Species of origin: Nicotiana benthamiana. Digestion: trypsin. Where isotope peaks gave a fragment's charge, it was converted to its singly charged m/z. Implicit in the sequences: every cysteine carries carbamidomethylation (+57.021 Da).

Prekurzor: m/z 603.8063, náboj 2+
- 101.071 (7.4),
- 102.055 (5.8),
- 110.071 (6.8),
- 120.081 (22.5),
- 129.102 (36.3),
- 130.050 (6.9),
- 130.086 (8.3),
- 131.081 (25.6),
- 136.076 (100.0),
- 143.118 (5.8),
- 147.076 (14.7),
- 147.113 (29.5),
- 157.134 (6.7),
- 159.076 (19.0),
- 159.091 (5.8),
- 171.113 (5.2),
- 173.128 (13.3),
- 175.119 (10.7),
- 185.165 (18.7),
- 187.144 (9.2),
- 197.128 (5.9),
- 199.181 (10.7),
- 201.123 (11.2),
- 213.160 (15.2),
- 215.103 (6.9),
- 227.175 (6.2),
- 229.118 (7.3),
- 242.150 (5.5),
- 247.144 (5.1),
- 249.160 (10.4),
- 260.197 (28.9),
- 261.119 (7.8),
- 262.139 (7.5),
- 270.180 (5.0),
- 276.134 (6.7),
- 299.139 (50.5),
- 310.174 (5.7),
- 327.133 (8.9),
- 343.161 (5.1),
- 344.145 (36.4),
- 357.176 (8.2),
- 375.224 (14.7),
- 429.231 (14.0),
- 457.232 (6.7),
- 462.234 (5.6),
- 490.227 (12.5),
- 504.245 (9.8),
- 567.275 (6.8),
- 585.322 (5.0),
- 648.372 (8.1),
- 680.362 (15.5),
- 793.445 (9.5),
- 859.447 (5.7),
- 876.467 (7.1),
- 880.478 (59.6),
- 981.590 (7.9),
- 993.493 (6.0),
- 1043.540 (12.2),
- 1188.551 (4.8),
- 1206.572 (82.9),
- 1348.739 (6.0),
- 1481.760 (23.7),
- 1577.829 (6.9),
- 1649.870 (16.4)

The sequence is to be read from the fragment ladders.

Precursor record: m/z 603.8063 | charge 2+ | neutral mass 1205.598 Da.

The y-ion series, read from the C-terminus, with a start of 19.018 (water plus a proton):
y1 147.113: +128.095 = K
y2 310.174: +163.061 = Y
y4 567.275: +257.101 = a gap, perhaps A + W, or C(+57.02) + P, or E + Q
y5 680.362: +113.087 = L/I
y6 793.445: +113.083 = L/I
y7 880.478: +87.033 = S
y8 1043.540: +163.062 = Y
MH+ - last y ion: 163.07 = Y

That gives YYSLL<257.101>YK; these steps do not settle the rest. Read L as L or I.

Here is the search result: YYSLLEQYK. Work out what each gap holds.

Gap 257.101 -> EQ (257.101)
Its calculated mass is 1205.597 Da, and the precursor gives 1205.598.

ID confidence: very high, 99%
Assigned peaks:
| m/z | ion |
|---|---|
| 101.07 | Q immonium |
| 102.06 | E immonium |
| 129.10 | y1-H2O |
| 130.09 | y1-NH3 |
| 136.08 | Y immonium |
| 147.11 | y1 |
| 299.14 | a2 |
| 310.17 | y2 |
| 327.13 | b2 |
| 567.28 | y4 |
| 680.36 | y5 |
| 793.45 | y6 |
| 880.48 | y7 |
| 1043.54 | y8 |